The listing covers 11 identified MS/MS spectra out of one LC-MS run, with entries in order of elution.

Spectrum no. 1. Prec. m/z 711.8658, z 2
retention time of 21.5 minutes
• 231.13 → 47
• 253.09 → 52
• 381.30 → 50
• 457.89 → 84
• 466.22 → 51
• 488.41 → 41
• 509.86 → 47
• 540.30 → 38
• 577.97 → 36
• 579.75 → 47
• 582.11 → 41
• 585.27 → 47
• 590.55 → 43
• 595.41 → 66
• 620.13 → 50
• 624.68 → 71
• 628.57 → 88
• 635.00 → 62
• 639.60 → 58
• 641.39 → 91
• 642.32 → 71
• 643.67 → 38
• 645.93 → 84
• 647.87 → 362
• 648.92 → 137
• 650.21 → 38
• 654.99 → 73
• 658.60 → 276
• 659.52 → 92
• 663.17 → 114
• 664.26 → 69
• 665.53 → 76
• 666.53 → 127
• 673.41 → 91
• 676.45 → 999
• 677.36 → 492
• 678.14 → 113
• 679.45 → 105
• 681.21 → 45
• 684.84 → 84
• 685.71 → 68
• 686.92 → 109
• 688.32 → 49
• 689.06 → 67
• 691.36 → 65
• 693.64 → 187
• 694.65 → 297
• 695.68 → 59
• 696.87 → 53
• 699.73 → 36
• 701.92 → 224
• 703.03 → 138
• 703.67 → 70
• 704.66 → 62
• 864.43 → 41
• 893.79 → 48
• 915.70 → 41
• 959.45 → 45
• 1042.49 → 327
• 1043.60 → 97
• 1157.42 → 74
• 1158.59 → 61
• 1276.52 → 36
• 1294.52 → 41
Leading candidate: KHDPAEAADIVEK
Confidence: 0.98
Assigned peaks:
| m/z | ion |
|---|---|
| 647.87 | y12 2+ |
| 1042.49 | y10 |
| 1043.60 | y10 iso1 |
| 1157.42 | y11 |
| 1158.59 | y11 iso1 |
| 585.27 | y5-H2O |
| 1294.52 | y12 |
| 650.21 | a6 |

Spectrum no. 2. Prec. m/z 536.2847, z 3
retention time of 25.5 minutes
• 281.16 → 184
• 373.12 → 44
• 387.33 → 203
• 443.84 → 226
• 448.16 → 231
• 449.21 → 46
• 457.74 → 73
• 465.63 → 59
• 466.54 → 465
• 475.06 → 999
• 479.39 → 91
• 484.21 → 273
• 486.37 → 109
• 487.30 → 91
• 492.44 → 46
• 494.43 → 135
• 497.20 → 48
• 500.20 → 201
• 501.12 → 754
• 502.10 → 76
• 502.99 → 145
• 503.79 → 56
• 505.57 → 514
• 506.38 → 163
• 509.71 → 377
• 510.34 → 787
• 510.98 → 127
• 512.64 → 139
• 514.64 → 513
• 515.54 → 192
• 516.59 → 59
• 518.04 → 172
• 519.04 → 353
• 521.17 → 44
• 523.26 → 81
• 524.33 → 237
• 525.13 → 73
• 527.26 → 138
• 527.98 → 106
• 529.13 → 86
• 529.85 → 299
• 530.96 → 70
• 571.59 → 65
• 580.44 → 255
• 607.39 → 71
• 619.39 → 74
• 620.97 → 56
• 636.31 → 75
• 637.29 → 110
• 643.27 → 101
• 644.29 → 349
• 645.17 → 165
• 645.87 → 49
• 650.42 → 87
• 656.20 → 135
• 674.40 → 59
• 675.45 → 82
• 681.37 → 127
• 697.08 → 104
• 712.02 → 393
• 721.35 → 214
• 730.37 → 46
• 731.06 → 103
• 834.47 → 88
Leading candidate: ALHNTVHLASDMGIK
Confidence: 0.99
Assigned peaks:
| m/z | ion |
|---|---|
| 475.06 | y13 3+ |
| 712.02 | y13 2+ |
| 580.44 | b11 2+ |
| 448.16 | y4 |
| 443.84 | b8 2+ |
| 721.35 | y7 |
| 387.33 | b7 2+ or b11 3+ |
| 486.37 | y9 2+ |
| 731.06 | b14 2+ |
| 643.27 | y12 2+ |
| 479.39 | b9 2+ |
| 834.47 | y8 |
| 650.42 | y6 |
| 636.31 | b6 |
| 619.39 | b6-NH3 |
| 674.40 | b13 2+ |
| 645.87 | b12 2+ |
| 449.21 | y4 iso1 |

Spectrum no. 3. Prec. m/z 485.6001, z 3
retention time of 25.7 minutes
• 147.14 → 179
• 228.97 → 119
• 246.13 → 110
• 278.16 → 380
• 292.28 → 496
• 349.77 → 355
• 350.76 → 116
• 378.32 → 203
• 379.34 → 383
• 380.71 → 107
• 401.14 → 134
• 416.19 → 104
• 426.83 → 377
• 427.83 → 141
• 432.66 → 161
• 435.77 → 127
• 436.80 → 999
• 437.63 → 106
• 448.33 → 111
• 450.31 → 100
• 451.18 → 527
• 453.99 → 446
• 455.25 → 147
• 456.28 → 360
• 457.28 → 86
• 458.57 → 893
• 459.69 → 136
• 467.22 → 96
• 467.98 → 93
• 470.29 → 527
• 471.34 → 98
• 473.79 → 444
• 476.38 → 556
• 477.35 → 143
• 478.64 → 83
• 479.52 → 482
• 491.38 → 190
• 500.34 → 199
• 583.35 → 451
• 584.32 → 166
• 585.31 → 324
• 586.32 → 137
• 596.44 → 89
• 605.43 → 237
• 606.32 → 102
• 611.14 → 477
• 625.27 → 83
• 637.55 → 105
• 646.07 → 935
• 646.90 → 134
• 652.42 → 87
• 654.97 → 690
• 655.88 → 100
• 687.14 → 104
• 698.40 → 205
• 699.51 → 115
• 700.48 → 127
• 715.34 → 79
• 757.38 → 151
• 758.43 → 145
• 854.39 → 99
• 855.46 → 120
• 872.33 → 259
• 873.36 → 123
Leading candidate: AREIIDGDEPLVK
Confidence: 0.99
Assigned peaks:
| m/z | ion |
|---|---|
| 436.80 | y8 2+ |
| 654.97 | b12 2+ |
| 470.29 | b4 |
| 292.28 | b5 2+ |
| 479.52 | precursor-H2O 3+ |
| 583.35 | b5 |
| 379.34 | y7 2+ |
| 426.83 | b8-H2O 2+ |
| 456.28 | y4 |
| 349.77 | b6 2+ |
| 585.31 | y5 |
| 872.33 | y8 |
| 605.43 | b11 2+ or y11-H2O 2+ |
| 698.40 | b6 |
| 378.32 | b7 2+ |
| 500.34 | b9 2+ |
| 491.38 | b9-H2O 2+ |
| 147.14 | y1 |
| 584.32 | b5 iso1 |
| 757.38 | y7 |
| 586.32 | y5 iso1 |
| 435.77 | b8 2+ |
| 700.48 | y6 |
| 873.36 | y8 iso1 |
| 699.51 | b6 iso1 |
| 246.13 | y2 |
| 471.34 | b4 iso1 |
| 596.44 | b11-H2O 2+ |
| 457.28 | y4 iso1 |

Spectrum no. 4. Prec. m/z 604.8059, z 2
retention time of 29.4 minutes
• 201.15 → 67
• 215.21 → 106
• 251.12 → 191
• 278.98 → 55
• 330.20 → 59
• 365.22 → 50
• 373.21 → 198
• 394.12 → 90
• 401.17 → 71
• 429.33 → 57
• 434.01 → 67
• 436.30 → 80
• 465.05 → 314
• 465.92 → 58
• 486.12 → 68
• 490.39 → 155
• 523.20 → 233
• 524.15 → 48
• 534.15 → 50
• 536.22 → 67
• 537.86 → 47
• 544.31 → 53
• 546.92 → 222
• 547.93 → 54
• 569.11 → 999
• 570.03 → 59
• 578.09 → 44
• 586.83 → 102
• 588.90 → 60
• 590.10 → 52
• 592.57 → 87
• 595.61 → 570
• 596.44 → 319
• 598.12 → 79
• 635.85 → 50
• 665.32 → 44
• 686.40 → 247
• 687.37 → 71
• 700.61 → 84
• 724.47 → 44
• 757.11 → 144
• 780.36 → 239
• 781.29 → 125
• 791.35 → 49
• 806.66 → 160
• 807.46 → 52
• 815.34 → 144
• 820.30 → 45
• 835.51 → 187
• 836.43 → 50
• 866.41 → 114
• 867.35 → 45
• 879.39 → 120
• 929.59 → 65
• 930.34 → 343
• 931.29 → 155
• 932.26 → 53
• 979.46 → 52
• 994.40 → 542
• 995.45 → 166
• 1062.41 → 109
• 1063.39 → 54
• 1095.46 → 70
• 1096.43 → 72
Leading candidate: ITDVDEFIEK
Confidence: 0.99
Assigned peaks:
| m/z | ion |
|---|---|
| 595.61 | precursor-H2O 2+ |
| 994.40 | y8 |
| 780.36 | y6 |
| 995.45 | y8 iso1 |
| 781.29 | y6 iso1 |
| 879.39 | y7 |
| 1062.41 | b9 |
| 215.21 | b2 |
| 401.17 | a4 |
| 1095.46 | y9 |
| 536.22 | y4 |
| 330.20 | b3 |
| 429.33 | b4 |
| 1063.39 | b9 iso1 |
| 544.31 | b5 |
| 820.30 | b7 |
| 665.32 | y5 |

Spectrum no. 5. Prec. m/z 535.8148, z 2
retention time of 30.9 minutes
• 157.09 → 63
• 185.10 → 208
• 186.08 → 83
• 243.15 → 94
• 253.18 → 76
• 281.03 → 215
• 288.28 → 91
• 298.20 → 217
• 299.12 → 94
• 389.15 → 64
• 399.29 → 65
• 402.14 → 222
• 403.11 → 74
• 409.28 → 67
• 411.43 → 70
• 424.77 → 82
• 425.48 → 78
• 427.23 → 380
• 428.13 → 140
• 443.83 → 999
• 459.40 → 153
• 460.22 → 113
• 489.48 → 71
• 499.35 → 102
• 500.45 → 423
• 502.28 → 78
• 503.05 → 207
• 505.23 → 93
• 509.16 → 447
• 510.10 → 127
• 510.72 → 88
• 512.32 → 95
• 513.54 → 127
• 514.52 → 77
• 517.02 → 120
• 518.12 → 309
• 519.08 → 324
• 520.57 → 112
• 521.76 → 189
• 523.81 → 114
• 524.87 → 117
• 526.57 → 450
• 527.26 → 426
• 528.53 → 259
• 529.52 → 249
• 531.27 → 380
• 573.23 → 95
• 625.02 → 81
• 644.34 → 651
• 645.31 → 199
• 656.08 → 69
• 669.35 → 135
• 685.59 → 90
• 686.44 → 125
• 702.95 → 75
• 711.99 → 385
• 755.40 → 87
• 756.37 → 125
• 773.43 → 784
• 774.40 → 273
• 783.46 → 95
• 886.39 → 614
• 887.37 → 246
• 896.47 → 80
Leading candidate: ALLEIENIR
Confidence: 0.99
Assigned peaks:
| m/z | ion |
|---|---|
| 443.83 | y7 2+ |
| 773.43 | y6 |
| 644.34 | y5 |
| 886.39 | y7 |
| 526.57 | precursor-H2O 2+ |
| 500.45 | y8 2+ |
| 427.23 | b4 |
| 531.27 | y4 |
| 774.40 | y6 iso1 |
| 887.37 | y7 iso1 |
| 402.14 | y3 |
| 298.20 | b3 |
| 185.10 | b2 |
| 645.31 | y5 iso1 |
| 428.13 | b4 iso1 |
| 669.35 | b6 |
| 756.37 | y6-NH3 |
| 512.32 | a5 |
| 783.46 | b7 |
| 288.28 | y2 |
| 755.40 | y6-H2O or a7 |
| 896.47 | b8 |
| 403.11 | y3 iso1 |
| 409.28 | b4-H2O |
| 399.29 | a4 |

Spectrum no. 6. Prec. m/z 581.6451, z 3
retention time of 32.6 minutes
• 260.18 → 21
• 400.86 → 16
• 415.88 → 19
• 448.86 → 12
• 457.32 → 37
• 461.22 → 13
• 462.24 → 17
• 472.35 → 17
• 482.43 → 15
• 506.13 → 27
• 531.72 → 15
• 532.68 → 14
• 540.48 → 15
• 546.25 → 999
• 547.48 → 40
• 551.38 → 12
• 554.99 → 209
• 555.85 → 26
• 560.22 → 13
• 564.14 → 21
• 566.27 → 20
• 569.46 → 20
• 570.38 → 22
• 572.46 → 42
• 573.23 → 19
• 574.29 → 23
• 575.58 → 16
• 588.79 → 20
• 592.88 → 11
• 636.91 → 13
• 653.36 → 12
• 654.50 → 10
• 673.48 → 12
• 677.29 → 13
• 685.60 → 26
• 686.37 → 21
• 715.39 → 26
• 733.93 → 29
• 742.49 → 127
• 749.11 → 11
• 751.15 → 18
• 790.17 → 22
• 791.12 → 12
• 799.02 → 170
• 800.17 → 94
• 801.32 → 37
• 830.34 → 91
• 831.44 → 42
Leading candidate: IEINTNDLDDQVLIK
Confidence: 0.90
Assigned peaks:
| m/z | ion |
|---|---|
| 799.02 | b14 2+ |
| 742.49 | b13 2+ |
| 830.34 | y7 |
| 831.44 | y7 iso1 |
| 572.46 | b10 2+ |
| 457.32 | b8 2+ |
| 715.39 | y6 |
| 260.18 | y2 |

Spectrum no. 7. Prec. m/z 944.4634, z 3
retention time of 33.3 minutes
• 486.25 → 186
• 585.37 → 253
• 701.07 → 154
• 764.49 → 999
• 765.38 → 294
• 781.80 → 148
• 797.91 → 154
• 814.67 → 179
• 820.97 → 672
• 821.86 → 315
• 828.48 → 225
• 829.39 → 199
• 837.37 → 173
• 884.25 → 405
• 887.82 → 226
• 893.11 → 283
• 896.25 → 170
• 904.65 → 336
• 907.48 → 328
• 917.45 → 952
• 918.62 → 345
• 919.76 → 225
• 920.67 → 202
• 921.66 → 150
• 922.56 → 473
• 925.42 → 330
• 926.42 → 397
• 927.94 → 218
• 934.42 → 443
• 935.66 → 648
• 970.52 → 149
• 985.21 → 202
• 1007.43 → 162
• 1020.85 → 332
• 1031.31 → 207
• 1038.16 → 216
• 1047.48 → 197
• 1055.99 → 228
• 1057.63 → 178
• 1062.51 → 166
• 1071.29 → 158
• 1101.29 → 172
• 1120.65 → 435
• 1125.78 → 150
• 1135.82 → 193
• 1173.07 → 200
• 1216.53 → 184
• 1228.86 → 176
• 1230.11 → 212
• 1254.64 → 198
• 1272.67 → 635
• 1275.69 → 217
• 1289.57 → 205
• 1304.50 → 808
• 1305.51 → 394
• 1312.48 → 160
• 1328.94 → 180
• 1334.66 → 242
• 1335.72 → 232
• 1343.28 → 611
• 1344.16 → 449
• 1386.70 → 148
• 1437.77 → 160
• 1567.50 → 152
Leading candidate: VFESEEAAQEAINNDEINAGDVVVIR
Confidence: 0.90
Assigned peaks:
| m/z | ion |
|---|---|
| 764.49 | y14 2+ |
| 1304.50 | b12 |
| 820.97 | y15 2+ |
| 1272.67 | b24 2+ |
| 1120.65 | y21 2+ or b10 |
| 1305.51 | b12 iso1 |
| 1020.85 | y19 2+ |
| 585.37 | y5 |
| 1055.99 | y20 2+ |
| 828.48 | y8 |
| 1038.16 | b19 2+ |
| 985.21 | y18 2+ |
| 486.25 | y4 |
| 1057.63 | b20-H2O 2+ |
| 1228.86 | y23 2+ |
| 701.07 | b13-H2O 2+ |

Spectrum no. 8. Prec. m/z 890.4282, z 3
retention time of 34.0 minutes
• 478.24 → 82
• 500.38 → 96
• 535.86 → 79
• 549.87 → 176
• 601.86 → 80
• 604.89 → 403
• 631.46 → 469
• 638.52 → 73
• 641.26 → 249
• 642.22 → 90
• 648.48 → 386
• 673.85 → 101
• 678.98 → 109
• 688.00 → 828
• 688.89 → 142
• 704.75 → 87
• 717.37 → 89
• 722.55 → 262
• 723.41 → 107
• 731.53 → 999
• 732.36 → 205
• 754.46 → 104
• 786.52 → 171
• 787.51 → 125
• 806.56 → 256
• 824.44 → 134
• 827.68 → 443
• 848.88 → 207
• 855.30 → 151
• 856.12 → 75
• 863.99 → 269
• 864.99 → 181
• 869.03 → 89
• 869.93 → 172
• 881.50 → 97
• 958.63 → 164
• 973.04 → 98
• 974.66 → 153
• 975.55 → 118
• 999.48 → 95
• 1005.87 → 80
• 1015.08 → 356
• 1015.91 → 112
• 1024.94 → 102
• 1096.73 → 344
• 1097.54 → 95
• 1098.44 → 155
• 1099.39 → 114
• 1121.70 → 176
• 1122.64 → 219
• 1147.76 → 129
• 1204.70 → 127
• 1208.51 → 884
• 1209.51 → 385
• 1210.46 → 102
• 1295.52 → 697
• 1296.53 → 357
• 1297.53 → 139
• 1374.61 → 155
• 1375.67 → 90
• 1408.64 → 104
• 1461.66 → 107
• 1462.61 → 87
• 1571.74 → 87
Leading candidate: M(+15.99)HSFNPVGLVYLSPNNEIYTDSR
Confidence: 0.90
Assigned peaks:
| m/z | ion |
|---|---|
| 731.53 | b13 2+ |
| 1208.51 | y10 |
| 688.00 | b12 2+ |
| 1295.52 | y11 |
| 631.46 | b11 2+ |
| 604.89 | y10 2+ |
| 648.48 | y11 2+ |
| 1209.51 | y10 iso1 |
| 1296.53 | y11 iso1 |
| 1015.08 | b18 2+ |
| 1096.73 | b19 2+ |
| 722.55 | b13-H2O 2+ |
| 641.26 | y5 |
| 549.87 | b10 2+ |
| 786.52 | y13 2+ |
| 958.63 | b17 2+ |
| 1098.44 | b10 |
| 1374.61 | b12 |
| 1204.70 | b21 2+ |
| 1099.39 | b10 iso1 |
| 678.98 | b12-H2O 2+ |
| 1461.66 | b13 |
| 1408.64 | y12 |
| 754.46 | y6 |
| 500.38 | b9 2+ |
| 999.48 | b9 |
| 1375.67 | b12 iso1 |
| 642.22 | y5 iso1 |
| 1571.74 | y13 |
| 1462.61 | b13 iso1 |
| 704.75 | y12 2+ |
| 478.24 | y4 |
| 1005.87 | b18-H2O 2+ |

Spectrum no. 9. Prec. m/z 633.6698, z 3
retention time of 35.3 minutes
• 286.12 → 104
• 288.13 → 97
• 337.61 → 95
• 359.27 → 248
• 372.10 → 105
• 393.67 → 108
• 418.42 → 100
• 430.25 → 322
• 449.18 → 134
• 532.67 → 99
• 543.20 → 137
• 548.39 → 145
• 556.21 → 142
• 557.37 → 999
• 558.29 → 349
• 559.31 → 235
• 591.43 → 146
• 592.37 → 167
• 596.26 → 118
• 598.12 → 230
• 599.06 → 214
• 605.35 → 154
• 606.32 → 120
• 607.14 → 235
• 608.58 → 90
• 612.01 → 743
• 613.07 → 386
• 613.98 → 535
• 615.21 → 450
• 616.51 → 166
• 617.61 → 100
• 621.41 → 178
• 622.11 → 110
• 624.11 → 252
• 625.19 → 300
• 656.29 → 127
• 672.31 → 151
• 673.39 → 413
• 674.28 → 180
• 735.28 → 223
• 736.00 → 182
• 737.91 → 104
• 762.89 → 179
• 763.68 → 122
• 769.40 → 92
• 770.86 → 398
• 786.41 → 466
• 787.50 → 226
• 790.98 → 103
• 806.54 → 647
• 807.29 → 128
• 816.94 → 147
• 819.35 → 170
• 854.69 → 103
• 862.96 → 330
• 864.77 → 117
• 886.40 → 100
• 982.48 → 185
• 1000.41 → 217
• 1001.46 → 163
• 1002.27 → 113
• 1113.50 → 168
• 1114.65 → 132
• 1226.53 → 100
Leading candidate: ATAGASGADLANIINEAALR
Confidence: 0.99
Assigned peaks:
| m/z | ion |
|---|---|
| 557.37 | b13 2+ |
| 806.54 | b18 2+ |
| 613.98 | b14 2+ |
| 786.41 | y7 |
| 673.39 | y6 |
| 770.86 | b17 2+ |
| 862.96 | b19 2+ |
| 430.25 | y4 |
| 359.27 | y3 |
| 787.50 | y7 iso1 |
| 735.28 | b16 2+ |
| 1000.41 | b12 |
| 982.48 | b12-H2O |
| 674.28 | y6 iso1 |
| 1113.50 | b13 |
| 1001.46 | b12 iso1 |
| 548.39 | b13-H2O 2+ |
| 1114.65 | b13 iso1 |
| 656.29 | y6-NH3 |
| 393.67 | y7 2+ |
| 372.10 | b5 |
| 1226.53 | b14 |
| 886.40 | b11 |
| 288.13 | y2 |
| 769.40 | y7-NH3 |

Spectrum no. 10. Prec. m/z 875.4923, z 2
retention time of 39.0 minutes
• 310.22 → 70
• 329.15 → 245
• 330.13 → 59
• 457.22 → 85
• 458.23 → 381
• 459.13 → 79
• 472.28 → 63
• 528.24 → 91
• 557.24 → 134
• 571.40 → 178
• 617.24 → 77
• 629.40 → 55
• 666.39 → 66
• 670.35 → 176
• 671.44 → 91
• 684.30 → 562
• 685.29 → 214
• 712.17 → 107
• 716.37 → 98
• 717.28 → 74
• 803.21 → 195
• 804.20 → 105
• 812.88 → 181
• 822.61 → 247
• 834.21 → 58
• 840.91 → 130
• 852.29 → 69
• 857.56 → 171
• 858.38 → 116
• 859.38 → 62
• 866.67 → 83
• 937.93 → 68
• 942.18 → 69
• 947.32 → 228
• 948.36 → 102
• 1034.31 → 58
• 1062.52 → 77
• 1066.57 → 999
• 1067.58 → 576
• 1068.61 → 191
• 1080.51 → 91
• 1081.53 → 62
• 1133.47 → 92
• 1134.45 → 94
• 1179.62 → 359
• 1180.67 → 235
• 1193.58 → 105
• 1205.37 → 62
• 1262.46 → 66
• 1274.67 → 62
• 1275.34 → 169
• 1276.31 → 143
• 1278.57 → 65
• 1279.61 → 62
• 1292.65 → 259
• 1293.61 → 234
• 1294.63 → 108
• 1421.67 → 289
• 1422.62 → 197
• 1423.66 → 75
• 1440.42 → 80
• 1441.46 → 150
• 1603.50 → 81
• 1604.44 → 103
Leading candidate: AGDLDVLPLSVLVEPGR
Confidence: 0.90
Assigned peaks:
| m/z | ion |
|---|---|
| 1066.57 | y10 |
| 1067.58 | y10 iso1 |
| 684.30 | b7 |
| 458.23 | y4 |
| 1179.62 | y11 |
| 1421.67 | b14 |
| 1292.65 | b13 |
| 329.15 | y3 |
| 1180.67 | y11 iso1 |
| 1293.61 | b13 iso1 |
| 685.29 | b7 iso1 |
| 1422.62 | b14 iso1 |
| 571.40 | b6 |
| 670.35 | y6 |
| 557.24 | y5 |
| 1193.58 | b12 |
| 671.44 | y6 iso1 |
| 1080.51 | b11 |
| 866.67 | precursor-H2O 2+ |
| 459.13 | y4 iso1 |
| 1062.52 | b11-H2O |
| 666.39 | b7-H2O |
| 472.28 | b5 |
| 1274.67 | b13-H2O |
| 1081.53 | b11 iso1 |

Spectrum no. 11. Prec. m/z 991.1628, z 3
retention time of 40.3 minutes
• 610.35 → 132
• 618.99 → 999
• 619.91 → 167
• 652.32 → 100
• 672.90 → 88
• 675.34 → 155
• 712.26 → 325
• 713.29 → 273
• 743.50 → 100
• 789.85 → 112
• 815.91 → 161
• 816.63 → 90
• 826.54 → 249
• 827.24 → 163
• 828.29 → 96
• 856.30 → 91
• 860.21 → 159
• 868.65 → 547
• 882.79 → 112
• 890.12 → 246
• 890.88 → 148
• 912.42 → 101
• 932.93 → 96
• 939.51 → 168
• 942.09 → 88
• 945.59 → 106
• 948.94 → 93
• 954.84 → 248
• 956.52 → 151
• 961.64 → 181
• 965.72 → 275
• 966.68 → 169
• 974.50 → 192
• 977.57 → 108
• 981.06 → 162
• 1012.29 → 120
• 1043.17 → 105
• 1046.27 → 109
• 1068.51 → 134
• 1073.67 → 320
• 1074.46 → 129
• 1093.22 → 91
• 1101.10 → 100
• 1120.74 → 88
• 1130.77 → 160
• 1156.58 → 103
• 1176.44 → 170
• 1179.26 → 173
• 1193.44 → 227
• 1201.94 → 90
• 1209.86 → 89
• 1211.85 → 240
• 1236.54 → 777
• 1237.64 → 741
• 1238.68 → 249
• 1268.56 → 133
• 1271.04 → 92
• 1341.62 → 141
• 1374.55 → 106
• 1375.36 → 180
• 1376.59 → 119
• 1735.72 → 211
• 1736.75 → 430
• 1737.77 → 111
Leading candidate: NWITESYVAETVDNIPAELNPNPLGSK
Confidence: 0.90
Assigned peaks:
| m/z | ion |
|---|---|
| 618.99 | y12 2+ |
| 1236.54 | y12 |
| 1237.64 | y12 iso1 |
| 868.65 | b15 2+ |
| 712.26 | y7 |
| 1073.67 | b19 2+ |
| 890.12 | y17 2+ |
| 1193.44 | b10 |
| 1735.72 | b15 |
| 1179.26 | b21 2+ |
| 1176.44 | b10-NH3 |
| 939.51 | y9 |
| 981.06 | y19-H2O 2+ |
| 1130.77 | b20 2+ |
| 675.34 | y13 2+ |
| 1341.62 | b24 2+ |
| 1068.51 | y10 |
| 789.85 | y15 2+ |

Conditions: The sample derives from Eubacterium limosum. Sample details: strain: ATCC 8486; genome: CP019962.1; material: cells; treatment: gamma-butyrobetaine as growth substrate; dose: 50 mM; medium: defined anaerobic low salt medium. Proteolysis: trypsin. The measurements were made on Orbitrap Fusion. Fragment tolerance: 0.5 m/z.